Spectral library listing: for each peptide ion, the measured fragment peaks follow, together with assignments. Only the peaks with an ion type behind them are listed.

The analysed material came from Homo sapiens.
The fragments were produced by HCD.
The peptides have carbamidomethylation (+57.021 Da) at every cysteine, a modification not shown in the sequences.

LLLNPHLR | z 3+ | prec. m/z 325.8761
(110.0722,4) "H immonium"
(158.0935,1) "y1-NH3"
(175.1199,15) "y1"
(199.1814,55) "a2"
(200.1407,3) "internal LN-CO"
(207.1250,2) "internal PH-CO"
(213.1356,10) "y3^2"
(223.1568,1) "internal HL-CO"
(227.1764,13) "b2"
(228.1353,12) "internal LN"
(235.1199,15) "internal PH"
(251.1510,3) "internal HL"
(261.6621,14) "y4^2"
(271.1779,2) "y2-NH3"
(288.2042,16) "y2"
(310.1713,2) "y5-NH3^2"
(318.6839,2) "y5^2"
(341.2203,1) "internal LLN"
(348.2034,2) "internal PHL"
(408.2367,4) "y3-NH3"
(425.2640,18) "y3"
(504.3096,2) "y4-H2O"
(505.2910,6) "y4-NH3"
(522.3173,100) "y4"
(619.3355,4) "y5-NH3"
(636.3602,28) "y5"
(749.4445,4) "y6"
Posterior probability: 99%

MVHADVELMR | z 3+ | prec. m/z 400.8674
(84.0451,57) "E-H2O immonium"
(86.0971,100) "L/I immonium"
(102.0555,63) "E immonium"
(104.0534,55) "M immonium"
(110.0717,62) "H immonium"
(112.0873,7) "R-NH3 immonium"
(158.0912,16) "y1-NH3"
(175.1191,97) "y1"
(181.1087,6) "internal HA-CO"
(203.1215,8) "a2"
(209.1036,15) "internal HA"
(237.1349,17) "internal VH"
(277.6225,8) "b5^2"
(289.1324,17) "y2-NH3"
(306.1594,59) "y2"
(324.1304,42) "internal HAD"
(350.1643,8) "b3-H2O"
(368.1751,27) "b3"
(419.2440,88) "y3"
(423.1981,21) "internal VHAD"
(439.2105,9) "b4"
(485.7422,6) "y8^2"
(530.2764,27) "y4-H2O"
(548.2859,35) "y4"
(554.2396,54) "b5"
(625.3136,6) "a6"
(647.3536,10) "y5"
(653.3067,16) "b6"
(833.4214,10) "y7"
Posterior probability: 99%

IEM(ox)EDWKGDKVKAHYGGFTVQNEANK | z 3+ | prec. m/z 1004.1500
(110.0715,3) "H immonium"
(129.1023,5) "y1-H2O"
(147.1125,2) "y1"
(261.1555,3) "y2"
(332.1923,3) "y3"
(372.1663,15) "internal AHY"
(429.1874,2) "internal AHYG"
(461.2349,1) "y4"
(575.2781,3) "y5"
(686.3114,2) "y6-NH3"
(703.3363,3) "y6"
(732.8456,7) "y13^2"
(759.3609,3) "y14-H2O^2"
(759.8563,5) "y14-NH3^2"
(768.3643,100) "y14^2"
(802.4052,2) "y7"
(903.4517,4) "y8"
(1050.5176,2) "y9"
(1107.5414,4) "y10"
(1164.5629,15) "y11"
(1310.6079,2) "y12-NH3"
(1327.6266,25) "y12"
(1535.7222,16) "y14"
Posterior probability: 99%

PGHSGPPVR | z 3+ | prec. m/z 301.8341
(110.0726,16) "H immonium"
(127.0879,3) "a2"
(146.5752,5) "b3^2"
(155.0832,2) "b2"
(158.0941,2) "y1-NH3"
(167.0948,3) "internal GH-CO"
(169.1350,5) "internal PV-CO"
(175.1206,26) "y1"
(181.0863,11) "b4-H2O^2"
(186.1255,1) "y3^2"
(190.0914,9) "b4^2"
(195.0892,6) "internal GH"
(197.1304,4) "internal PV"
(209.5972,9) "b5-H2O^2"
(218.6026,13) "b5^2"
(225.1011,2) "internal HS"
(234.6522,15) "y4^2"
(257.1631,3) "y2-NH3"
(264.1115,3) "internal GHS-H2O"
(264.1471,1) "a3"
(267.1291,3) "b6^2"
(274.1897,8) "y2"
(282.1223,4) "internal GHS"
(292.1426,11) "b3"
(295.8309,2) "p-H2O^3"
(339.1444,5) "internal GHSG"
(353.2332,5) "y3-H2O"
(354.2158,7) "y3-NH3"
(371.2435,100) "y3"
(394.7151,2) "y8-H2O^2"
(408.2037,10) "a5"
(418.1870,26) "b5-H2O"
(436.1980,31) "b5"
(450.2847,1) "y4-H2O"
(451.2705,2) "y4-NH3"
(468.2974,23) "y4"
(525.3195,8) "y5"
(612.3527,8) "y6"
Posterior probability: 99%

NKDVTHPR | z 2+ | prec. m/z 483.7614
(110.0719,12) "H immonium"
(173.1287,4) "internal VT-CO"
(175.1196,17) "y1"
(201.1238,3) "internal VT"
(225.1364,4) "b2-H2O"
(226.1193,20) "b2-NH3"
(235.1198,5) "internal HP"
(243.1465,8) "b2"
(255.1456,5) "y2-NH3"
(272.1725,25) "y2"
(340.1633,4) "b3-H2O"
(341.1473,6) "b3-NH3"
(358.1732,11) "b3"
(409.2321,11) "y3"
(418.2253,3) "y7-NH3^2"
(426.7386,14) "y7^2"
(457.2432,4) "b4"
(475.2477,23) "p-NH3^2"
(510.2798,29) "y4"
(609.3490,41) "y5"
(677.3425,3) "b6-H2O"
(695.3474,4) "b6"
(707.3491,5) "y6-NH3"
(724.3755,100) "y6"
Posterior probability: 99%

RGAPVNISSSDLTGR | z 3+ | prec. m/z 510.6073
(147.0764,2) "internal SS-CO"
(157.0611,2) "internal SS-H2O"
(158.0924,1) "y1-NH3"
(175.0715,3) "internal SS"
(175.1191,3) "y1"
(183.1128,2) "internal IS-H2O"
(191.6136,7) "b4^2"
(200.1395,4) "internal NI-CO"
(201.1236,2) "internal IS"
(215.1394,2) "internal LT"
(228.1341,2) "internal NI"
(232.1405,4) "y2"
(241.1477,3) "b5^2"
(257.1715,2) "a3"
(272.0878,1) "internal SSD-H2O"
(285.1671,18) "b3"
(290.0985,2) "internal SSD"
(298.1698,5) "b6^2"
(311.1716,2) "internal PVN"
(315.6633,1) "y6-H2O^2"
(316.1626,2) "y3-NH3"
(333.1882,8) "y3"
(354.7113,3) "b7^2"
(382.2201,3) "b4"
(389.2223,3) "b8-H2O^2"
(389.7155,4) "b8-NH3^2"
(398.2283,3) "b8^2"
(446.2723,20) "y4"
(453.2936,8) "a5"
(481.2882,27) "b5"
(561.3000,13) "y5"
(567.3365,7) "a6"
(578.3047,3) "b6-NH3"
(595.3317,100) "b6"
(630.3188,1) "y6-H2O"
(648.3315,20) "y6"
(680.4202,10) "a7"
(708.4154,9) "b7"
(717.3541,3) "y7-H2O"
(735.3636,40) "y7"
(777.4366,2) "b8-H2O"
(795.4453,3) "b8"
(804.3842,5) "y8-H2O"
(822.3951,52) "y8"
(935.4799,5) "y9"
(1049.5212,1) "y10"
(1084.5350,2) "b11"
Posterior probability: 99%